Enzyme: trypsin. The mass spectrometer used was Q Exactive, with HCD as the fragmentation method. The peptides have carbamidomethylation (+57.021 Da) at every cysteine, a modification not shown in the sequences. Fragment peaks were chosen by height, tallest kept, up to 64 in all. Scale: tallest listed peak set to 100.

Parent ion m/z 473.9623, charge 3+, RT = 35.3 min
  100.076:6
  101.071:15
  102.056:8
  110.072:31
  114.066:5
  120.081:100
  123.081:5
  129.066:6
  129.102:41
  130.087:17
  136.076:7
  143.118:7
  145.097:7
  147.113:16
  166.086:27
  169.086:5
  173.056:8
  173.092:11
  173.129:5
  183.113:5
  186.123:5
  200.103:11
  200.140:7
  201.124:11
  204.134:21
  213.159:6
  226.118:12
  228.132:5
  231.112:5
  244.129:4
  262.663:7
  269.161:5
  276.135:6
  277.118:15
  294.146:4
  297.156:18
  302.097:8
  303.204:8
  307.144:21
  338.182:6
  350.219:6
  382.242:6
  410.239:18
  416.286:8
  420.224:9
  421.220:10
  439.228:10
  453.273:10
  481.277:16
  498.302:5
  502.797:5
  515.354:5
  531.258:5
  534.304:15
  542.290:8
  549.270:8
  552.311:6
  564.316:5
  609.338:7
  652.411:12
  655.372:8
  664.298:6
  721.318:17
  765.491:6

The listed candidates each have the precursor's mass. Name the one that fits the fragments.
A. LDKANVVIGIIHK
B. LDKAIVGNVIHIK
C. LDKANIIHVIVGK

C
Looking at matched b and y ions, we get 2 for A, 1 for B and 10 for C.

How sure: 99%
Peak labels: 110.072: imm H, 129.102: y1-H2O+, 130.087: y1-NH3+, 147.113: y1+, 186.123: y2-H2O+, 201.124: a2+, 204.134: y2+, 303.204: y3+, 350.219: IHV internal, 410.239: b4-H2O+, 416.286: y4+, 502.797: b9++, 515.354: y5+, 542.290: b5+, 652.411: y6+, 655.372: b6+, 765.491: y7+